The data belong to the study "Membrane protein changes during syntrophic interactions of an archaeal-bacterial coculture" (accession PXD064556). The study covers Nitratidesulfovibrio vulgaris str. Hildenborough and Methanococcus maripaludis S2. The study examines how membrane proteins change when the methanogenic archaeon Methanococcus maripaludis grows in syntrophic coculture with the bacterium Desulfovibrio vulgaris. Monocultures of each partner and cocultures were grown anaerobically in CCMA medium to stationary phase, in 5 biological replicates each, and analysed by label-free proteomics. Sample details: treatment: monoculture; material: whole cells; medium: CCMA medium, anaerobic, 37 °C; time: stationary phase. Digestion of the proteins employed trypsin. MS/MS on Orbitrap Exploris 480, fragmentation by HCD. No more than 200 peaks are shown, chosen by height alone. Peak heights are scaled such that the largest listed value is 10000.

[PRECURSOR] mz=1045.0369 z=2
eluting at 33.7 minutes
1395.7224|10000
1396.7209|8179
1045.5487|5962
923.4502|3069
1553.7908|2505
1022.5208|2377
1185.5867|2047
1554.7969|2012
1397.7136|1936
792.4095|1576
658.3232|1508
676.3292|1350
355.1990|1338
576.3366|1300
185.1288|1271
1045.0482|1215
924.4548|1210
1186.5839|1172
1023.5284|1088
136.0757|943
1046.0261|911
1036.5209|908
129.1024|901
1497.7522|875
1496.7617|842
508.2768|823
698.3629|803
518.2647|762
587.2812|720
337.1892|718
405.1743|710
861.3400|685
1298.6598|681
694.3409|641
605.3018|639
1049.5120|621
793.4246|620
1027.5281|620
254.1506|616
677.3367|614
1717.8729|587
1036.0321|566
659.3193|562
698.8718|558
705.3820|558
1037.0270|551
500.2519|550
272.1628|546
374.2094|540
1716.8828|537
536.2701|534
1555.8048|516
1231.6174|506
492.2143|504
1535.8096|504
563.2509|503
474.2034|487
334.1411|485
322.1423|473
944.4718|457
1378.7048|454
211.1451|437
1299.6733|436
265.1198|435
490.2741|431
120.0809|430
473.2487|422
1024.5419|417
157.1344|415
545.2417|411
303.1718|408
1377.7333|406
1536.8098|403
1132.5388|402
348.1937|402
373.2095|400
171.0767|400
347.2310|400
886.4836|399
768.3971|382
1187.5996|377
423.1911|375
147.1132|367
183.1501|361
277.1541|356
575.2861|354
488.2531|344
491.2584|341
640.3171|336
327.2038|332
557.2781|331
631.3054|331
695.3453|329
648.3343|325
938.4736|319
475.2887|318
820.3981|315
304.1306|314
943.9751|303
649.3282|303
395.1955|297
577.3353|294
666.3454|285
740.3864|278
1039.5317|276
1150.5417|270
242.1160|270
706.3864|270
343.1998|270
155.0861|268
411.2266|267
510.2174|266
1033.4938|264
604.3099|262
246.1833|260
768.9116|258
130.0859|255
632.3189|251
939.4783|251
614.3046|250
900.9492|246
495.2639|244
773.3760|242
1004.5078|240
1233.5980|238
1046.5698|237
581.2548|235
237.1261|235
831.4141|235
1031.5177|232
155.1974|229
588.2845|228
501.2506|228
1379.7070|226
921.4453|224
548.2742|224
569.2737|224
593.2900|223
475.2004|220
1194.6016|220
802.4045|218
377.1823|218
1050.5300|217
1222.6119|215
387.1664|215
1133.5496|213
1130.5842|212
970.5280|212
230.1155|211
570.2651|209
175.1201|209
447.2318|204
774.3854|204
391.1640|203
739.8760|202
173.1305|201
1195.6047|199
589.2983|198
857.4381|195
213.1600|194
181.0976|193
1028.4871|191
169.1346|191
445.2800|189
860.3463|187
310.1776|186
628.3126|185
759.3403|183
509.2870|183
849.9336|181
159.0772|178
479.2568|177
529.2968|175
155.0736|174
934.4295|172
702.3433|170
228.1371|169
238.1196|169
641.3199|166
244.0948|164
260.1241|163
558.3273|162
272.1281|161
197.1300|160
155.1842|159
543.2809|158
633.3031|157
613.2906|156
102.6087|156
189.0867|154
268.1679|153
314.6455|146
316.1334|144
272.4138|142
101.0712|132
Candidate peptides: {"LASTYGTPLYVMSETQTVK": "near certain"}
PTMs: none
Calculated monoisotopic mass: 2088.0449 Da
Mass error: +6.9 ppm
Share of listed intensity explained: 62%
Bonds covered: 17 of 18
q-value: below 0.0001
Protein match: Diaminopimelate decarboxylase (lysA, Q6LXZ3)
Protein positions: 26-44
Species: Methanococcus maripaludis
Stretches of unproven order: L1-A2
Fragment matches:
101.0712 → Imm-Q
129.1024 → y1-H2O
130.0859 → y1-NH3
136.0757 → Imm-Y
147.1132 → y1
157.1344 → a2
159.0772 → internal-AS
171.0767 → internal-ST-H2O
183.1501 → internal-PL-CO
185.1288 → b2
189.0867 → internal-ST
211.1451 → internal-PL
230.1155 → internal-TQ
237.1261 → internal-TY-CO
242.1160 → internal-AST-H2O
246.1833 → y2
254.1506 → b3-H2O
260.1241 → internal-AST
265.1198 → internal-TY
272.1628 → b3
277.1541 → internal-LY
304.1306 → internal-TYG-H2O
322.1423 → internal-TYG
347.2310 → y3
355.1990 → b4-H2O
373.2095 → b4
374.2094 → internal-PLY
423.1911 → internal-ASTY
475.2887 → y4
508.2768 → a5
518.2647 → b5-H2O
536.2701 → b5
558.3273 → y5-H2O
575.2861 → b6-H2O
576.3366 → y5
577.3353 → y5 isotope
593.2900 → b6
666.3454 → a7
676.3292 → b7-H2O
677.3367 → b7-H2O isotope
694.3409 → b7
695.3453 → b7 isotope
698.3629 → y12 2+
705.3820 → y6
706.3864 → y6 isotope
739.8760 → y13-H2O 2+
740.3864 → y13-NH3 2+
768.3971 → y14-H2O 2+
773.3760 → b8-H2O
774.3854 → b8-H2O isotope
792.4095 → y7
849.9336 → y15-H2O 2+
886.4836 → b9-H2O
900.9492 → y16-NH3 2+
923.4502 → y8
924.4548 → y8 isotope
943.9751 → y17-H2O 2+
944.4718 → y17-NH3 2+
1004.5078 → y9-H2O
1022.5208 → y9
1023.5284 → y9 isotope
1036.0321 → prec-H2O 2+
1036.5209 → prec-NH3 2+
1037.0270 → prec-NH3 2+ isotope
1185.5867 → y10
1186.5839 → y10 isotope
1298.6598 → y11
1299.6733 → y11 isotope
1377.7333 → y12-H2O
1378.7048 → y12-NH3
1379.7070 → y12-NH3 isotope
1395.7224 → y12
1396.7209 → y12 isotope
1397.7136 → y12 2nd isotope
1496.7617 → y13
1497.7522 → y13 isotope
1553.7908 → y14
1554.7969 → y14 isotope
1555.8048 → y14 2nd isotope